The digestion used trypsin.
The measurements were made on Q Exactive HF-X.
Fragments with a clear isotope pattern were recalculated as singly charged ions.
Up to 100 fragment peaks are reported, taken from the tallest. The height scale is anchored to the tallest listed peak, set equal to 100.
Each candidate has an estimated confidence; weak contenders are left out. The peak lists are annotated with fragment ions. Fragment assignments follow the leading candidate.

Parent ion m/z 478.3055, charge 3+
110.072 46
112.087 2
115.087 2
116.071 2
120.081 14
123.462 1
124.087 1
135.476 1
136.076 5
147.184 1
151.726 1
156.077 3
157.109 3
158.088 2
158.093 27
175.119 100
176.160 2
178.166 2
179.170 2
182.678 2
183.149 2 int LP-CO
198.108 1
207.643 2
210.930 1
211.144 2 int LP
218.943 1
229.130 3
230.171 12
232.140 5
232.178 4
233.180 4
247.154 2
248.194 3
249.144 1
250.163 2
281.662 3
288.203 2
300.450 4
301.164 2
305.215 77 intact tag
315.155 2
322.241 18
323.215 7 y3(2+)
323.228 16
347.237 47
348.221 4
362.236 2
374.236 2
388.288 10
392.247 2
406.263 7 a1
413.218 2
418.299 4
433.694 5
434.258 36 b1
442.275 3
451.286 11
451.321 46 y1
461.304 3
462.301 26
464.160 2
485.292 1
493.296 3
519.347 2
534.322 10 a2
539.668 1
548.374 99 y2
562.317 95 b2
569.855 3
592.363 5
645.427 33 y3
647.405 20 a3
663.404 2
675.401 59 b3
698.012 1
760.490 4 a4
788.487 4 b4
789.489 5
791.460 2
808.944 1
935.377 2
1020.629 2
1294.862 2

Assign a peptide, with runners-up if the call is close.
[TMTpro]-EQLLPPK[TMTpro]
Estimated probability: 0.98